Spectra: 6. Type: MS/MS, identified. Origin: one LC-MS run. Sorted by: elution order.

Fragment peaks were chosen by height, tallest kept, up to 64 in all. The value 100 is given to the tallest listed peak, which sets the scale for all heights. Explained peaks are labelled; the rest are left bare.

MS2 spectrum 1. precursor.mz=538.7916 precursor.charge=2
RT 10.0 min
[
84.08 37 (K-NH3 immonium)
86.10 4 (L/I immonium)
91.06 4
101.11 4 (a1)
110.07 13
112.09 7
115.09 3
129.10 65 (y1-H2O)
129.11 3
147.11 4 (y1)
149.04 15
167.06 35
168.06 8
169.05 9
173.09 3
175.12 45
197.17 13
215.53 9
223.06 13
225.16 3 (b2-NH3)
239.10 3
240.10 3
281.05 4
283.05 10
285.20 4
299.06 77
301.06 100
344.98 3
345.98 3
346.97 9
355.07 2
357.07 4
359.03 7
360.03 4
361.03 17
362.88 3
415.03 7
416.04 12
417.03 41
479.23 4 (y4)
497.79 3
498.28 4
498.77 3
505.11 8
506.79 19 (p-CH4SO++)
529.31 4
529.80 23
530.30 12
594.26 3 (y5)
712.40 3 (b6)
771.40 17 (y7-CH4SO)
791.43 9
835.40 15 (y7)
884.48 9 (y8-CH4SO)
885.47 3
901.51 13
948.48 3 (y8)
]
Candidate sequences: {"KILQDNAM(ox)K": 0.90}
Monoisotopic mass: 1075.5696 Da; Precursor mass error: -0.9 ppm; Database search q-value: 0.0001; Protein: Amidohydrolase-related domain-containing protein (FRAAL3096, Q0RL65); Protein's organism: Frankia alni

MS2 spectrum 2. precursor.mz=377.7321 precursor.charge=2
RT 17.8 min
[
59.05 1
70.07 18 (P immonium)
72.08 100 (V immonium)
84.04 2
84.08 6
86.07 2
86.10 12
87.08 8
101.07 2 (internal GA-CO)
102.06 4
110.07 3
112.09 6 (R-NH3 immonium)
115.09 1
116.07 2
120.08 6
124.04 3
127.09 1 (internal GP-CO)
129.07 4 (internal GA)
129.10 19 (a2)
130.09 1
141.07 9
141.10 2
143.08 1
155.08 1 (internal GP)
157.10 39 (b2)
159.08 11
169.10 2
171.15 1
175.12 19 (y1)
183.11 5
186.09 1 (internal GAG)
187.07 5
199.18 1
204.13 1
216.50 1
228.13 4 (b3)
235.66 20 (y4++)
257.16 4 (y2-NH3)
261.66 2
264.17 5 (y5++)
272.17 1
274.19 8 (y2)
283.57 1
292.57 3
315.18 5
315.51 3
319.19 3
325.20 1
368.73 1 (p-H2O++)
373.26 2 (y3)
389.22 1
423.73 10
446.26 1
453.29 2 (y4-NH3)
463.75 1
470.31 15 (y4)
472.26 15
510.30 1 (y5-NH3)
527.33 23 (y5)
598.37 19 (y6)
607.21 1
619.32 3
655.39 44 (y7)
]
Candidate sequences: {"VGAGPVVR": 0.99}
Monoisotopic mass: 753.4497 Da; Precursor mass error: -0.1 ppm; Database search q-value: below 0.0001; Protein: Imidazole glycerol phosphate synthase subunit HisH (hisH, Q0RFU9); Protein's organism: Frankia alni

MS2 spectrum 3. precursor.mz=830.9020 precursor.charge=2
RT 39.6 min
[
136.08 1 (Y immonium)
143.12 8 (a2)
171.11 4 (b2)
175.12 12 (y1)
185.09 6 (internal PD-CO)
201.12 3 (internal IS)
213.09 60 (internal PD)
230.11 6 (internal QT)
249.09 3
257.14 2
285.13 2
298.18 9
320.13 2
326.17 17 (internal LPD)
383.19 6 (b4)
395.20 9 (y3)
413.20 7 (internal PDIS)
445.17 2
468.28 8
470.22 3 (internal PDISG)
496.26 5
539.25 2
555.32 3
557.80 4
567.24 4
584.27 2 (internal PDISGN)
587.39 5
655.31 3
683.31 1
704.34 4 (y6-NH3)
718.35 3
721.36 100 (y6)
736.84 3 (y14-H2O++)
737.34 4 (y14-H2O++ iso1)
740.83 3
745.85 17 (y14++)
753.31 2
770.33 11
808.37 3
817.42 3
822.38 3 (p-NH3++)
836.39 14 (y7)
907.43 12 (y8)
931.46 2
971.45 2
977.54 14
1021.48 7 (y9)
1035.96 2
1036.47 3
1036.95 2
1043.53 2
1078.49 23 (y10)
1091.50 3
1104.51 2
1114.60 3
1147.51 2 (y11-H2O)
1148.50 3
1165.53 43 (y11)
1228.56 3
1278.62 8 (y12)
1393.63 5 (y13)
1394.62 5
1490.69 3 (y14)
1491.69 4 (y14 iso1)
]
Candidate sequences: {"GLPDISGNADPQTGYR": 0.99}
Monoisotopic mass: 1659.7853 Da; Precursor mass error: +2.5 ppm; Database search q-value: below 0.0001; Protein: Serine-Carboxyl Peptidase (FRAAL0791, Q0RSK2); Protein's organism: Frankia alni

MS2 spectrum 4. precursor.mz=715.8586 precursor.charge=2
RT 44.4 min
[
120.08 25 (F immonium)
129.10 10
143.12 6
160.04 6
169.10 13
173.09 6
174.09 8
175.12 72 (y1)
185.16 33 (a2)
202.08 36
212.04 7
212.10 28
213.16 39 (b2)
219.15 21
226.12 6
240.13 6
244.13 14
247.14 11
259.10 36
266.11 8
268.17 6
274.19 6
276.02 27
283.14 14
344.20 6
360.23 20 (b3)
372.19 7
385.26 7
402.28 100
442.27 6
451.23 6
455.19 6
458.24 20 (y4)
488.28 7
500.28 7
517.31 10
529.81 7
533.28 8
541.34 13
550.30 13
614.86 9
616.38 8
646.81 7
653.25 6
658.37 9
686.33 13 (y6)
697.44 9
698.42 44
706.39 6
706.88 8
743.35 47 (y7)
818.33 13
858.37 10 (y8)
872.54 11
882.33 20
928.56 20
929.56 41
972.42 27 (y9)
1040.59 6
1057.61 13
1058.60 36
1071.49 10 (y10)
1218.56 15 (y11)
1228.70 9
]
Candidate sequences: {"IVFVNDGPMPADR": 0.99}
Monoisotopic mass: 1429.7024 Da; Precursor mass error: +0.2 ppm; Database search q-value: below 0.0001; Protein: Uncharacterized protein (FRAAL1793, Q0RPT4); Protein's organism: Frankia alni
Apparently also in the isolation window: NPAPAVPGGGGEM(ox)DF (2+), giving 212.10 [b2], 283.14 [b3], 451.23 [b5], 550.30 [b6], 882.33 [y9]

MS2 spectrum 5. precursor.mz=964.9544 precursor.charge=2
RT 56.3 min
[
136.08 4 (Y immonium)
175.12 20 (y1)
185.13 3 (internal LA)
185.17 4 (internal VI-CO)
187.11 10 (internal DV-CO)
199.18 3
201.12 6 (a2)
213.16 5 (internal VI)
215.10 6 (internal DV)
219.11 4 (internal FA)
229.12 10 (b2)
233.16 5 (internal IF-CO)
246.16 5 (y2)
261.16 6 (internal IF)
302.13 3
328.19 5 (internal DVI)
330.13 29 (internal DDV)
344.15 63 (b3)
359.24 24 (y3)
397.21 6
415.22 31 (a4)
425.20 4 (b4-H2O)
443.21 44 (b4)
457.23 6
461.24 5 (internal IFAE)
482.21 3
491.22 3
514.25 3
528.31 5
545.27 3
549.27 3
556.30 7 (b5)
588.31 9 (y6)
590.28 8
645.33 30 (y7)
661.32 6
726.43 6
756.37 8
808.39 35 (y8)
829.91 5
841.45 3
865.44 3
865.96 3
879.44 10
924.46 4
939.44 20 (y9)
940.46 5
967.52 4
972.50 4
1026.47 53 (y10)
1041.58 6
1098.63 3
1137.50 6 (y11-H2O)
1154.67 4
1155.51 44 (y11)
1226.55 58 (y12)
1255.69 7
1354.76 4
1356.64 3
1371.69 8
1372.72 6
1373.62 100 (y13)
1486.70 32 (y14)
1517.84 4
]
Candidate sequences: {"IDDVIFAESMYGGGDLAR": 0.99}
Monoisotopic mass: 1927.8986 Da; Precursor mass error: -2.2 ppm; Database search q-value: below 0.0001; Protein: Probable acetyl-CoA acetyltransferase (FRAAL3973, Q0RIQ2); Protein's organism: Frankia alni

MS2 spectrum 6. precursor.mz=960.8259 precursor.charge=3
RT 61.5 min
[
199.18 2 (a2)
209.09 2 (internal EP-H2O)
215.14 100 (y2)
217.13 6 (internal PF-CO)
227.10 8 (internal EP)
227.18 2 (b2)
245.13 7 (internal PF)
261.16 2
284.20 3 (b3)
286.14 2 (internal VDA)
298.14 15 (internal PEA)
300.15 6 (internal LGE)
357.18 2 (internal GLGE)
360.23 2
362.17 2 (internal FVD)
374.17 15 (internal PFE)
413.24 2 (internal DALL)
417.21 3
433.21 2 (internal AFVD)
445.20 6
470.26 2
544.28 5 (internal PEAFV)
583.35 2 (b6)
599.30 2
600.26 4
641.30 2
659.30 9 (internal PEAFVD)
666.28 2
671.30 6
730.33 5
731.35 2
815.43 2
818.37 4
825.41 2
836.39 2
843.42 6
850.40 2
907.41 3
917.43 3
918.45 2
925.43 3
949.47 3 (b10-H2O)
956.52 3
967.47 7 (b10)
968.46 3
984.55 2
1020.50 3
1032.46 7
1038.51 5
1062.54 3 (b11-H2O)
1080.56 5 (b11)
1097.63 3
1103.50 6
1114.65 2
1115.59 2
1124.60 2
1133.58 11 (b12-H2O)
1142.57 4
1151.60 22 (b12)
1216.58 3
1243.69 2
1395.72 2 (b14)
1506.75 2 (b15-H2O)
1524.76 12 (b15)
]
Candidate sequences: {"LIGLGEGPDDLAPFEPEAFVDALLGEPV": 0.90}
Monoisotopic mass: 2879.4481 Da; Precursor mass error: +2.7 ppm; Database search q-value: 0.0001; Protein: Signal recognition particle receptor FtsY (ftsY, Q0RDN9); Protein's organism: Frankia alni

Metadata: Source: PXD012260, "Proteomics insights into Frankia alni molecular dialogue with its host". Derived from Frankia alni ACN14a. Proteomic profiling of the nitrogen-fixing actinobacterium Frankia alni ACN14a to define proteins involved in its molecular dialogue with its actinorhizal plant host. Sample conditions: strain: ACN14a. The protease here was trypsin. Tandem mass spectra were obtained on Q Exactive.